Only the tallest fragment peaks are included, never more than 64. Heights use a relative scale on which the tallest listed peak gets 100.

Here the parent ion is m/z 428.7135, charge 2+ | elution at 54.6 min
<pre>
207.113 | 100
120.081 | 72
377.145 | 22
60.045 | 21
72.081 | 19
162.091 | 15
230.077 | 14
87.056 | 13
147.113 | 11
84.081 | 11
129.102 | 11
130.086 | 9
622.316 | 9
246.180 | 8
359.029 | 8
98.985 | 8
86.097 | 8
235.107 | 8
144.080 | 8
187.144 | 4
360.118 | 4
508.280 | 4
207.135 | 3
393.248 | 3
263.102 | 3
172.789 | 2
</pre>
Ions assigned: 60.045: a1, 72.081: immonium V, 84.081: immonium K-NH3, 87.056: immonium N, 120.081: immonium F, 129.102: y1-H2O, 130.086: y1-NH3, 147.113: y1, 207.113: a2, 230.077: internal-ND, 235.107: b2, 246.180: y2, 263.102: internal-DF, 377.145: internal-FND, 393.248: y3, 508.280: y4, 622.316: y5
Call: SFNDFVK (very strong, 99%)
Modified residues: none; Molecular formula: C40H57N9O12; Calculated mass: 855.4127 Da; Precursor mass error: -0.3 ppm; Explained intensity: 85%

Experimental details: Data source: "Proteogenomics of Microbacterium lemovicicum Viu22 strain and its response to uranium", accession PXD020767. The sample material stems from Microbacterium sp. LEw-1055. Sample details: strain: Viu22. The peptides result from digestion with trypsin. The instrument in this experiment was Q Exactive HF.